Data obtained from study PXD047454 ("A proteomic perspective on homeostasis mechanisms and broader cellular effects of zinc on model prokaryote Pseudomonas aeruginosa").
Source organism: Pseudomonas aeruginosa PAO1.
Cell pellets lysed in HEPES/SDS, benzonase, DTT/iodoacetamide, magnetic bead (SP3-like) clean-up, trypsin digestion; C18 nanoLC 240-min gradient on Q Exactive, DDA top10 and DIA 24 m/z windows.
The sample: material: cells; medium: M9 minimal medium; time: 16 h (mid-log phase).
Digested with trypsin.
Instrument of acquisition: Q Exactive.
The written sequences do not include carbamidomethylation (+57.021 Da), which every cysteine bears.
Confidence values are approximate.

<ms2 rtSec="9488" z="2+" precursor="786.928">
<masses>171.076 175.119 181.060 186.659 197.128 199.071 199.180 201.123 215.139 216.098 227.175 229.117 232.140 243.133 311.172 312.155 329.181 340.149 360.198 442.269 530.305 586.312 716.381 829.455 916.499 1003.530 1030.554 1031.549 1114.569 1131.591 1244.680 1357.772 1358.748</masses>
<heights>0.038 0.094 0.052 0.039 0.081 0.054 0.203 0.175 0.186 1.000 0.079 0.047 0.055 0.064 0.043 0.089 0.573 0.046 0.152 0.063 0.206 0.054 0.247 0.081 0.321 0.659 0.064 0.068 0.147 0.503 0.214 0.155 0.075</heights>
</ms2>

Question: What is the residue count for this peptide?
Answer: 15 residues in total.

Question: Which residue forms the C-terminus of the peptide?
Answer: Arginine [R].

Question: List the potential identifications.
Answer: SQLLQSSLWGLGGAR
Chance of being right: 99%

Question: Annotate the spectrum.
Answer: b2+ at 216.098; y10+ at 1003.530; b3+ at 329.181; y11+ at 1131.591; y9+ at 916.499; y7+ at 716.381; y12+ at 1244.680; y6+ at 530.305; int(LL-CO) at 199.180; int(SL) at 201.123; y4+ at 360.198; y11-NH3+ at 1114.569; y1+ at 175.119; b3-NH3+ at 312.155; int(LL) at 227.175; b4+ at 442.269; b2-NH3+ at 199.071; b3-H2O+ at 311.172